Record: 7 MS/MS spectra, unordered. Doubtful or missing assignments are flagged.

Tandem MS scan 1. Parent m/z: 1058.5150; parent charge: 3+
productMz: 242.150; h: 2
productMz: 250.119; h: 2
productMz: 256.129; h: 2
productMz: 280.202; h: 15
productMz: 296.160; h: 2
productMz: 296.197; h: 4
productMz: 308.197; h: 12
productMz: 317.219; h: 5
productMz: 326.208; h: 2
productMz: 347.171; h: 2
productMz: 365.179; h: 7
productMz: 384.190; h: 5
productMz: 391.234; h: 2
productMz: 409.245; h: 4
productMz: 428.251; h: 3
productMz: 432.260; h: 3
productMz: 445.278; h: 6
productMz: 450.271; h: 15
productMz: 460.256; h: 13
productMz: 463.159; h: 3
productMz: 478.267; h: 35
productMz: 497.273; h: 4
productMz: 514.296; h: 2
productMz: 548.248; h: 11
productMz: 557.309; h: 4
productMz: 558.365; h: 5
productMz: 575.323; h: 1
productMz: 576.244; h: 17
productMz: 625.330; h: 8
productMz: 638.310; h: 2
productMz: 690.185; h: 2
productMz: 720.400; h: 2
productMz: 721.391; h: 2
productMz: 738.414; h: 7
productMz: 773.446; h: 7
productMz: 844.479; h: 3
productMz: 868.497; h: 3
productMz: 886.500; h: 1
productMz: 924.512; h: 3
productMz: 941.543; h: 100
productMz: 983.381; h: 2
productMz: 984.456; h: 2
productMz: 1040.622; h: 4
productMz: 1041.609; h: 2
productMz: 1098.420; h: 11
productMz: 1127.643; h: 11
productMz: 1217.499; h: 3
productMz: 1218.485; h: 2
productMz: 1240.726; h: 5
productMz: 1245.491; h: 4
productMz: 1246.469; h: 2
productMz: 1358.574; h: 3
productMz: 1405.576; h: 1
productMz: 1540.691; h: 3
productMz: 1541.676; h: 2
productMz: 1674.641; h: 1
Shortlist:
1) ST[Phospho]PPLPPTINDDDDDFLLSVPASQLQLGK	55%
2) S[Phospho]TPPLPPTINDDDDDFLLSVPASQLQLGK	35%
Protein's organism: Sordaria macrospora
Identified fragments for the first candidate:
- 242.150: int QL
- 256.129: int PAS
- 296.160: int PPT
- 308.197: int PPL
- 317.219: y3
- 365.179: b4-H3PO4
- 384.190: int PASQ
- 409.245: int LPPT
- 428.251: y4-NH3
- 445.278: y4
- 463.159: b4
- 478.267: b5-H3PO4
- 497.273: int PASQL
- 548.248: a5
- 558.365: y5
- 575.323: b6-H3PO4
- 576.244: b5
- 625.330: int PASQLQ
- 773.446: y7
- 886.500: b9-H3PO4
- 924.512: y9-NH3
- 941.543: y9
- 1127.643: y11
- 1240.726: y12

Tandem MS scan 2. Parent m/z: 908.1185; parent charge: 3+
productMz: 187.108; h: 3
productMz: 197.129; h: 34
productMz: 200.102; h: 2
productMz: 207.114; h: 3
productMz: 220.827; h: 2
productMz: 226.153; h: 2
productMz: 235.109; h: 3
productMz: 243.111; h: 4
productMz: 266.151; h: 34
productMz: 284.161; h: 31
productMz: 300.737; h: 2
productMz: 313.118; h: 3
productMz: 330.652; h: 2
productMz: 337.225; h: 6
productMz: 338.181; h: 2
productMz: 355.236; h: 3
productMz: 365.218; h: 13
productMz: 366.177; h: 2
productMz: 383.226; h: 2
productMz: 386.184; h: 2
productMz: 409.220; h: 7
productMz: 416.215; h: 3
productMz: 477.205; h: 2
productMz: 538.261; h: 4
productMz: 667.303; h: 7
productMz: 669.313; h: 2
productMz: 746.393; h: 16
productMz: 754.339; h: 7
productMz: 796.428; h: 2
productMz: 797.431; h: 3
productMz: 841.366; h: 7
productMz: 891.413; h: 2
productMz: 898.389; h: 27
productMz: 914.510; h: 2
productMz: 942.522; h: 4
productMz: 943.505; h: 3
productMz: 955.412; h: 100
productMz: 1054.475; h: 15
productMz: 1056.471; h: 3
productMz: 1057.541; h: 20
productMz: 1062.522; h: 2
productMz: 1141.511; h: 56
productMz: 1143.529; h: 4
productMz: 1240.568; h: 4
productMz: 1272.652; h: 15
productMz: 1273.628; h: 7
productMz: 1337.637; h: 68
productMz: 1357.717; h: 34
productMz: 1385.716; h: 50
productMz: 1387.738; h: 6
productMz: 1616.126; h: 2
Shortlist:
1) FSNQIRPVN[Deamidated]GTGIPVSVGGSSEEAYR	95%
Calculated monoisotopic mass: 2721.3358 Da; Precursor error: -0.8 ppm; Protein's organism: Sordaria macrospora
Identified fragments:
- 187.108: int VS
- 197.129: int PV
- 207.114: a2
- 235.109: b2
- 243.111: int NQ
- 266.151: int PVS-H2O
- 284.161: int PVS
- 338.181: y2
- 383.226: int PVSV
- 409.220: y3
- 477.205: b4
- 538.261: y4
- 667.303: y5
- 669.313: y13²⁺
- 746.393: b6
- 754.339: y6
- 841.366: y7
- 898.389: y8
- 942.522: b8
- 955.412: y9
- 1054.475: y10
- 1057.541: b9
- 1141.511: y11
- 1240.568: y12
- 1337.637: y13
- 1357.717: a13
- 1385.716: b13

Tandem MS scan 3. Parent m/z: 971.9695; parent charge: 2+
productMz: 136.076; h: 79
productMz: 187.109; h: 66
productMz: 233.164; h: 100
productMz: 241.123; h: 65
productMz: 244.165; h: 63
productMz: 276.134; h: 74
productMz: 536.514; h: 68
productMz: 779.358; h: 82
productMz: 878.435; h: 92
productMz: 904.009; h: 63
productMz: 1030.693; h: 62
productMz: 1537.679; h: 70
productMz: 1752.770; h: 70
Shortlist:
1) DTIMFRNQGAQVYRN[Deamidated]GA picked at isotope +1	35%
Identified fragments:
- 136.076: imm Y
- 878.435: b7

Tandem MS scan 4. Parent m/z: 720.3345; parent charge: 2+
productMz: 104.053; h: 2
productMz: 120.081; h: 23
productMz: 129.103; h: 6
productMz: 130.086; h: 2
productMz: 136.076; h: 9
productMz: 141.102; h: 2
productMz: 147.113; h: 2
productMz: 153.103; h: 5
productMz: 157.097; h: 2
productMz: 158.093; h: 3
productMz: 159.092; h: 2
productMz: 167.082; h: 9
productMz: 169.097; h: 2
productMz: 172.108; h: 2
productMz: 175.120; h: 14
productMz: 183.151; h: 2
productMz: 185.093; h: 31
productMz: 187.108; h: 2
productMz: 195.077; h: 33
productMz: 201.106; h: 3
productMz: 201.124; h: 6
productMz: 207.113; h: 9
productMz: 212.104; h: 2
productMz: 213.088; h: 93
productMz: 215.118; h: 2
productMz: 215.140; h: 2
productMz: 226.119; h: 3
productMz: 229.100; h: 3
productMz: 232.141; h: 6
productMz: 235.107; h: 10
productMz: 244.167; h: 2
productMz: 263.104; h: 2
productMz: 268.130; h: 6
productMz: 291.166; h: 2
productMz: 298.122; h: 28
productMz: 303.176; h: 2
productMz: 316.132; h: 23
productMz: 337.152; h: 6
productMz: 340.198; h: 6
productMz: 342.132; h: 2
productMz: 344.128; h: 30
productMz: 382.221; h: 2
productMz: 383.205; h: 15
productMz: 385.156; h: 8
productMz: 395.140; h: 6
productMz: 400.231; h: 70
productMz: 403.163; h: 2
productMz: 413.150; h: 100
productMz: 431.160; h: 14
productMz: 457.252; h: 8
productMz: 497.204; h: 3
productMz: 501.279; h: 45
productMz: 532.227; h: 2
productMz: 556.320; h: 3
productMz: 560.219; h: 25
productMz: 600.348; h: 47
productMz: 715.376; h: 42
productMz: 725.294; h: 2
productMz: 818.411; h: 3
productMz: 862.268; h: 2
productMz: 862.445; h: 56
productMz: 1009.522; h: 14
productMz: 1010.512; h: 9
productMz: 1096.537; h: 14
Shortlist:
1) [Formyl]-SPMSFFDVTPAGR	90%
Calculated monoisotopic mass: 1438.6551 Da; Precursor error: -0.5 ppm; Protein's organism: Sordaria macrospora
Identified fragments:
- 104.053: imm M
- 120.081: imm F
- 141.102: int PA-CO
- 158.093: y1-NH3
- 169.097: int PA
- 175.120: y1
- 185.093: a2
- 195.077: b2-H2O
- 201.106: int PM-CO
- 201.124: int VT
- 207.113: int SF-CO
- 213.088: b2
- 226.119: int PAG
- 229.100: int PM
- 232.141: y2
- 235.107: int SF
- 263.104: int FD
- 303.176: y3
- 316.132: a3
- 344.128: b3
- 382.221: y4-H2O
- 383.205: y4-NH3
- 400.231: y4
- 403.163: a4
- 413.150: b4-H2O
- 431.160: b4
- 497.204: int SFFD
- 501.279: y5
- 560.219: b5-H2O
- 600.348: y6
- 715.376: y7
- 725.294: b6
- 862.445: y8
- 1096.537: y10

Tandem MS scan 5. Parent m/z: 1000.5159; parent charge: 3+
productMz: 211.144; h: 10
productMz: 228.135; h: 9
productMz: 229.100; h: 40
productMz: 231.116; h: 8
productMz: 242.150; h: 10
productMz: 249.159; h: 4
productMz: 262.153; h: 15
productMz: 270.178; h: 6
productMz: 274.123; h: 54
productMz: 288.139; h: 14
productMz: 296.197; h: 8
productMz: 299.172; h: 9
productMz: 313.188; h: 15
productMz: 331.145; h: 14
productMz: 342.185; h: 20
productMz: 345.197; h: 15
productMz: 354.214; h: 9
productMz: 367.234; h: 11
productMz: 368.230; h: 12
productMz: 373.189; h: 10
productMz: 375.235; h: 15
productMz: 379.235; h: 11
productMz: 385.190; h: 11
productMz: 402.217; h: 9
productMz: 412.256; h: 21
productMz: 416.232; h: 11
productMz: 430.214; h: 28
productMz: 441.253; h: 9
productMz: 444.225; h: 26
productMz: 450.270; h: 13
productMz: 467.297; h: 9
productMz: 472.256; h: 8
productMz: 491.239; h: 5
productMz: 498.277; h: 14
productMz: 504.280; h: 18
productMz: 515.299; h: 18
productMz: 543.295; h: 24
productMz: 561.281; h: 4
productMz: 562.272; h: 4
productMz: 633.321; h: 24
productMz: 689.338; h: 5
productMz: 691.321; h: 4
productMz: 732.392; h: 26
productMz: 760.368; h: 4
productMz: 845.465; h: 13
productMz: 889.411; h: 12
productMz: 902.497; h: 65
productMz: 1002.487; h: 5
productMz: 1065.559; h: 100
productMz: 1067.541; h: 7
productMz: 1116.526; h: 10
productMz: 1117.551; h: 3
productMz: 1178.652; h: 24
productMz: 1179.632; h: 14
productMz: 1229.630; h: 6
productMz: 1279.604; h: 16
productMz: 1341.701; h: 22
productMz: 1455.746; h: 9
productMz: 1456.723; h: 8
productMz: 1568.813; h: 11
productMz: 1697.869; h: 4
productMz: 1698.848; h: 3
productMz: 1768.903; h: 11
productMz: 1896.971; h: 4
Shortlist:
1) AAMVGLPTPAGHQAELNYIYGLVEELSR	99%
Calculated monoisotopic mass: 2998.5222 Da; Precursor error: +1.2 ppm; Protein's organism: Sordaria macrospora; Peptide ends: one end was not made by the enzyme
Identified fragments:
- 211.144: int LP
- 228.135: int LN
- 231.116: int MV
- 262.153: y2
- 274.123: b3
- 288.139: int MVG
- 345.197: a4
- 367.234: int VGLP
- 373.189: b4
- 375.235: y3
- 402.217: a5
- 430.214: b5
- 491.239: int PAGHQ
- 504.280: y4
- 515.299: a6
- 543.295: b6
- 561.281: int PTPAGH
- 562.272: int PAGHQA
- 633.321: y5
- 732.392: y6
- 845.465: y7
- 902.497: y8
- 1065.559: y9
- 1178.652: y10
- 1341.701: y11
- 1455.746: y12
- 1568.813: y13
- 1697.869: y14
- 1768.903: y15
- 1896.971: y16

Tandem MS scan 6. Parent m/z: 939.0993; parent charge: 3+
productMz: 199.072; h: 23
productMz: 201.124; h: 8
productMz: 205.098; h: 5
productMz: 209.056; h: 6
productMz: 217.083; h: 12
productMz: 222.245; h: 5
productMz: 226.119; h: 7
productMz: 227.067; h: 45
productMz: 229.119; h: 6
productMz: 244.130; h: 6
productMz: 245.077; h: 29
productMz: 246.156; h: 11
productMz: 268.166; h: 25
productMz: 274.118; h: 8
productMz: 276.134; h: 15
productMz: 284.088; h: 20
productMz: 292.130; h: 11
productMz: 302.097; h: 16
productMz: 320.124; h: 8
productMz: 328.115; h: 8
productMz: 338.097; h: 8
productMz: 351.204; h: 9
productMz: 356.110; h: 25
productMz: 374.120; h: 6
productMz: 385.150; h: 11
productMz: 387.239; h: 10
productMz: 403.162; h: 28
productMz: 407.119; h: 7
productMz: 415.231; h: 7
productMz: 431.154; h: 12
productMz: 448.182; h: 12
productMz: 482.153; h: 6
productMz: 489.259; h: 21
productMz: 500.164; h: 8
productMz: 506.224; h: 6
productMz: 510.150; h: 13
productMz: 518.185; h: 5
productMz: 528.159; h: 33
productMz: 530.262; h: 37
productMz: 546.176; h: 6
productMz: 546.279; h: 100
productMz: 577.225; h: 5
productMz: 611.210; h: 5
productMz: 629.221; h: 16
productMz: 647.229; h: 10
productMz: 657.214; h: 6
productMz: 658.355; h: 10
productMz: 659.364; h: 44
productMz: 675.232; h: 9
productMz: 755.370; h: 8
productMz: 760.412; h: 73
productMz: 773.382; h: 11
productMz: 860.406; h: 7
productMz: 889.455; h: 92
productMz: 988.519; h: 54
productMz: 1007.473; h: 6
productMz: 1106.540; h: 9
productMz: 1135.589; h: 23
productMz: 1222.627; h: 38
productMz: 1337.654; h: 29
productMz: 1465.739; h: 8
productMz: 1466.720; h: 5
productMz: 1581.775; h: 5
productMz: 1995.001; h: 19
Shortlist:
1) EDEN[Deamidated]GFQPGLFDKDSFVETLGGWAR	95%
Calculated monoisotopic mass: 2814.2773 Da; Precursor error: -0.4 ppm; Protein's organism: Sordaria macrospora
Identified fragments:
- 201.124: int VE-CO
- 205.098: int GF
- 217.083: a2
- 226.119: int QP
- 227.067: b2-H2O
- 229.119: int VE
- 244.130: int DK
- 245.077: b2
- 246.156: y2
- 268.166: int PGL
- 276.134: int FQ
- 284.088: int EN[Deamidated]G-H2O
- 302.097: int EN[Deamidated]G
- 320.124: int N[Deamidated]GF
- 356.110: b3-H2O
- 374.120: b3
- 415.231: int PGLF
- 448.182: int N[Deamidated]GFQ
- 489.259: y4
- 506.224: int FDKD
- 528.159: b5-H2O
- 530.262: int PGLFD
- 546.279: y5
- 658.355: int PGLFDK
- 659.364: y6
- 675.232: b6-H2O
- 760.412: y7
- 889.455: y8
- 988.519: y9
- 1135.589: y10
- 1222.627: y11
- 1337.654: y12
- 1465.739: y13
- 1995.001: y18

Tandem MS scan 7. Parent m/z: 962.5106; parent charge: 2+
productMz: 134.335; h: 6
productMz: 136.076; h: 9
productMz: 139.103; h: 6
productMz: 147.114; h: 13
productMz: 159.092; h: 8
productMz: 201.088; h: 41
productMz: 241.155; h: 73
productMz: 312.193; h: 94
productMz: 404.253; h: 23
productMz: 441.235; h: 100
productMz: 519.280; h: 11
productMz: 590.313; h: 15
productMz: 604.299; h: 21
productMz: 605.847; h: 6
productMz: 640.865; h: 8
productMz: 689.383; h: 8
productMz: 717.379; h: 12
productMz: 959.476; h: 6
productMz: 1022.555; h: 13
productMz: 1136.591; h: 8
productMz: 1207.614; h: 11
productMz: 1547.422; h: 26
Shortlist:
1) [Formyl]-VLAEYLANGYLVADSGLK	90%
Calculated monoisotopic mass: 1922.9989 Da; Precursor error: +4.0 ppm; Protein's organism: Sordaria macrospora
Identified fragments:
- 136.076: imm Y
- 147.114: y1
- 201.088: int AE
- 241.155: b2
- 312.193: b3
- 404.253: y4
- 441.235: b4
- 519.280: y5
- 590.313: y6
- 604.299: b5
- 689.383: y7
- 717.379: b6
- 959.476: b9
- 1022.555: y10
- 1136.591: y11
- 1207.614: y12

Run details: The material is from Sordaria macrospora. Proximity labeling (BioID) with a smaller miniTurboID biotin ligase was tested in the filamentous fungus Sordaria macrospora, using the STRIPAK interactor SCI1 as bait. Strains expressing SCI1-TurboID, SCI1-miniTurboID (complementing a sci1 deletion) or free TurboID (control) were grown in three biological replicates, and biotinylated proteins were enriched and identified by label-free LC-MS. The protease here was trypsin. Data acquired on Q Exactive HF. Fragment peaks have been charge-reduced to 1+ wherever their charge could be determined.